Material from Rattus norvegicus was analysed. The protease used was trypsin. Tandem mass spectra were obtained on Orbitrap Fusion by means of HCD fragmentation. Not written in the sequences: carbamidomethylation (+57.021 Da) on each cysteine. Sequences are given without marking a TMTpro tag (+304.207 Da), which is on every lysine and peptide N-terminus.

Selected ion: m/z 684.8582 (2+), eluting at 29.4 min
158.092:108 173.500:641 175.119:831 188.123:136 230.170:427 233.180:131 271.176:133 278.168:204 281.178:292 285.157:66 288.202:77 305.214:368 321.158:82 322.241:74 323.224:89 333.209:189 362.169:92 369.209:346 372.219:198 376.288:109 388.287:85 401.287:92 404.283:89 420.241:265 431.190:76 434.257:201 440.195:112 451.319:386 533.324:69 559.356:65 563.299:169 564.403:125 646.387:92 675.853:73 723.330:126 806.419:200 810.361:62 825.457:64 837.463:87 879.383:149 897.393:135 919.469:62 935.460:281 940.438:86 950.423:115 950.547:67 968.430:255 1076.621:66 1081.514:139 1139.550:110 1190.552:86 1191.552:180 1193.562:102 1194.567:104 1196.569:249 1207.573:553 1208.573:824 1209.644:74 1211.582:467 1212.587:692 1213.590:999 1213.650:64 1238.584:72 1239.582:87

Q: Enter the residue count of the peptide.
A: 9 residues in total.

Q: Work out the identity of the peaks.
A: 175.119 (y1), 305.214 (cleaved tag), 935.460 (y8), 968.430 (b6), 434.257 (b1), 806.419 (y7), 563.299 (b2), 879.383 (b5-H2O), 1081.514 (b7), 897.393 (b5), 271.176 (y2-NH3), 723.330 (b3), 950.423 (b6-H2O), 158.092 (y1-NH3), 401.287 (y3), 646.387 (y6), 940.438 (a6), 288.202 (y2), 675.853 (precursor-H2O++), 559.356 (y5), 810.361 (b4)

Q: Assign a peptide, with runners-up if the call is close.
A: {"EECSSALLR": 0.99}

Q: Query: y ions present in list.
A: y1, y2, y3, y5, y6, y7 and y8.

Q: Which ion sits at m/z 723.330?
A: The identity of the m/z 723.330 peak is b3: the first 3 residues (EEC), charge 1+.